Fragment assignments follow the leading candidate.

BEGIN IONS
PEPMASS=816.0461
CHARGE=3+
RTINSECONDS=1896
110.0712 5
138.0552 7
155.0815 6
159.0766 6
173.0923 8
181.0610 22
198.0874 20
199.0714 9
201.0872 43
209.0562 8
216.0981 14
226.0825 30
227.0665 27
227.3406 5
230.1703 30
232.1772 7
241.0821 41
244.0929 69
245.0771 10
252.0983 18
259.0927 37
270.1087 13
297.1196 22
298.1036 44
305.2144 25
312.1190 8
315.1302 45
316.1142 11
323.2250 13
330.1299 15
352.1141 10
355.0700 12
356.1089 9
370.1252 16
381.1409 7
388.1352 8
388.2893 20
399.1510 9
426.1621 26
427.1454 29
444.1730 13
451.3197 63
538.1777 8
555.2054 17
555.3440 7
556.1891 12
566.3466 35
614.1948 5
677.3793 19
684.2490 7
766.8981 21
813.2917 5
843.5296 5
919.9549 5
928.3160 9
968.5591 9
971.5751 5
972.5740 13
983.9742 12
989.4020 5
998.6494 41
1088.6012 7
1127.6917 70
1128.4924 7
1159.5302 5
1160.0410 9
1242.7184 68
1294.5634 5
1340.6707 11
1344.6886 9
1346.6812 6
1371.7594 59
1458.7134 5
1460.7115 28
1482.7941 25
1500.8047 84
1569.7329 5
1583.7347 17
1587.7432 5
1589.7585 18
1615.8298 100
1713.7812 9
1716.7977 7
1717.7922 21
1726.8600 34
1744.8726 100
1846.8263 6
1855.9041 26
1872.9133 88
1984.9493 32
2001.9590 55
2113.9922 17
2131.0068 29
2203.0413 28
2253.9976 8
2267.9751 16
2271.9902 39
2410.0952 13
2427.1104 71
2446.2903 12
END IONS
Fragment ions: y1 +K(+304.21) at 451.32; y2 +D at 566.35; y3 +K(+304.21) at 998.65; y4 +E at 1127.69; y5 +D at 1242.72; y6 +E at 1371.76; y7 +E at 1500.80; y8 +D at 1615.83; y9 +E at 1744.87; y13 at 2203.04; y14²⁺ +D at 1159.53; b2 +QD at 244.09; b3 +A at 315.13; b4 +E at 444.17; y4-H2O²⁺ at 555.34; y6-H2O²⁺ at 677.38; y7-H2O at 1482.79; y9-H2O at 1726.86; y10-H2O at 1855.90; y11-H2O at 1984.95; y12-H2O at 2113.99; b2-H2O at 226.08; b2-NH3 at 227.07; b3-H2O at 297.12; b3-NH3 at 298.10; b4-H2O at 426.16; b4-NH3 at 427.15; b5-H2O at 555.21; b5-NH3 at 556.19; b6-H2O at 684.25; b7-H2O at 813.29; b8-H2O at 928.32; b14-H2O²⁺ at 989.40; a2 at 216.10; int. AE-CO at 173.09; int. AE at 201.09; int. EE-H2O at 241.08; int. ED at 245.08; int. EE at 259.09; int. AEE-H2O at 312.12; int. DAE at 316.11; int. AEE at 330.13; int. EEE-H2O at 370.13; int. EEE at 388.14; whole tag at 305.21; y14²⁺ isotope at 1160.04
Assignment: QDAEEEEDEEDEK(+304.21)DK(+304.21) [99%]
Modified residues: a TMTpro tag on K13 and a TMTpro tag on K15; Molecular formula: C87[13C]14H158N20[15N]4O45; Calculated mass: 2445.1164 Da; Error: +0.0 ppm; Explained intensity: 64%; Taxon: Rattus norvegicus; Measured neutral mass: 2445.116 Da; Residues whose order the peaks leave open: none

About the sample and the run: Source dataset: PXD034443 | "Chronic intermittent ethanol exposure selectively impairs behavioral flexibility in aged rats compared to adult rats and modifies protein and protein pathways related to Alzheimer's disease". The sample originates from Rattus norvegicus. Peptides were generated by digestion with trypsin. The spectra were recorded on Q Exactive HF.